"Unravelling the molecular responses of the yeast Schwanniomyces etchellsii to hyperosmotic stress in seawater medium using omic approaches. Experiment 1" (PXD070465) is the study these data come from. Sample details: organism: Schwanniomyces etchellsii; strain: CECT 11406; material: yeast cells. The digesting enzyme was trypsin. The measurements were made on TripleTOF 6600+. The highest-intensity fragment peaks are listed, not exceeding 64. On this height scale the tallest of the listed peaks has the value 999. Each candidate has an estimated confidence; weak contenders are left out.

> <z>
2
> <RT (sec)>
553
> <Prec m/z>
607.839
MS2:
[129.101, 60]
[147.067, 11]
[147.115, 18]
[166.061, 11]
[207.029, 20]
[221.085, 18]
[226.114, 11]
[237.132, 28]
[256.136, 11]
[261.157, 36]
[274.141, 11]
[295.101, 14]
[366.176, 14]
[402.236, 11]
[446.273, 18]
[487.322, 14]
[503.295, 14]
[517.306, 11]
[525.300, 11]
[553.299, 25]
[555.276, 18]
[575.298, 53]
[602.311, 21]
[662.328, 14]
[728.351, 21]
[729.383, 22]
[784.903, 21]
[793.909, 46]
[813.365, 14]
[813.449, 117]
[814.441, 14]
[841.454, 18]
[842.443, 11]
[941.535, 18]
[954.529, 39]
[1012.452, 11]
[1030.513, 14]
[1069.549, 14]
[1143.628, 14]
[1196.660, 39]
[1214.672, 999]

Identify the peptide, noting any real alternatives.
SSVKPNDLINK (secure)

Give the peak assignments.
* 129.101 = y1-18
* 147.115 = y1
* 261.157 = y2
* 274.141 = b3
* 402.236 = b4
* 487.322 = y4
* 728.351 = b7
* 813.449 = y7
* 841.454 = b8
* 941.535 = y8
* 954.529 = b9
* 1214.672 = p

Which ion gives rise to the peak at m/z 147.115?
Ion y1 is the peak at m/z 147.115: the last residue (K), charge 1+.

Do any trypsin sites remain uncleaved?
No missed cleavages.

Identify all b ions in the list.
b3, b4, b7, b8 and b9.